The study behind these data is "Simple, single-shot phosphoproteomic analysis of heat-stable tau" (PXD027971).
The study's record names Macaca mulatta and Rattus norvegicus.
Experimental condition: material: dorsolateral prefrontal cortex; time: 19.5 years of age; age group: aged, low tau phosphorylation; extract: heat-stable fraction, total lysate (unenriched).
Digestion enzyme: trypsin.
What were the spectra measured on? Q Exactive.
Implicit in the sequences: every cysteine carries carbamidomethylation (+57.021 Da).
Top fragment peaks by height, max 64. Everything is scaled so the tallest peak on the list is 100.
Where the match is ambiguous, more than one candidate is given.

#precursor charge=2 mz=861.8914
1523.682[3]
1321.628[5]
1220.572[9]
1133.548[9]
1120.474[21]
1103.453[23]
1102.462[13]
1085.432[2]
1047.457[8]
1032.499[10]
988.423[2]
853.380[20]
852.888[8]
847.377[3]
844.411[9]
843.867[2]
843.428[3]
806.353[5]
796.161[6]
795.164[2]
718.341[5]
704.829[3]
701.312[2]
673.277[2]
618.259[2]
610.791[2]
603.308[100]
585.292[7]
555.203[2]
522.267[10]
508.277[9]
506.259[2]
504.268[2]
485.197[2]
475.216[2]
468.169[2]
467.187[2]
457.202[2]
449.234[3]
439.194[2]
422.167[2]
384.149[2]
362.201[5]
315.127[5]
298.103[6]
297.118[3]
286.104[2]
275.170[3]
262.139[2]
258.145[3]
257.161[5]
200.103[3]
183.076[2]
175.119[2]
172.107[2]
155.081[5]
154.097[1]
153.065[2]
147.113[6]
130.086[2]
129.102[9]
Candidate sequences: {"QADSTSTGKEDPGSSQK": "99%"}
Mods: none; Formula: C67H111N21O32; Precursor error: -1.2 ppm; Intensity explained: 80%; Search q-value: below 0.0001; Protein match: G protein-regulated inducer of neurite outgrowth 1 (GPRIN1, H9FPJ5); Protein positions: 160-176; Organism: Macaca mulatta; Observed mass: 1721.768 Da; Stretches of unproven order: Q1-A2, G8-K9
Fragment matches:
* 603.308 = y(6)
* 1103.453 = b(11)-NH3
* 1120.474 = b(11)
* 853.380 = p-NH3^2
* 1102.462 = b(11)-H2O
* 1032.499 = y(10)
* 1220.572 = y(12)
* 129.102 = y(1)-H2O
* 1133.548 = y(11)
* 852.888 = p-H2O^2
* 585.292 = y(6)-H2O
* 298.103 = b(3)-NH3
* 147.113 = y(1)
* 718.341 = y(7)
* 362.201 = y(3)
* 1321.628 = y(13)
* 315.127 = b(3)
* 155.081 = internal PG
* 257.161 = y(2)-H2O
* 847.377 = y(8)
* 258.145 = y(2)-NH3
* 297.118 = b(3)-H2O
* 275.170 = y(2)
* 704.829 = y(14)^2
* 1523.682 = y(15)
* 200.103 = b(2)
* 449.234 = y(4)
* 384.149 = b(4)-H2O
* 506.259 = y(5)
* 183.076 = b(2)-NH3
* 988.423 = b(10)-NH3
* 130.086 = y(1)-NH3
* 457.202 = internal PGSSQ
* 172.107 = a(2)
* 673.277 = b(7)-H2O
* 485.197 = b(5)-H2O
* 701.312 = y(7)-NH3
* 610.791 = y(12)^2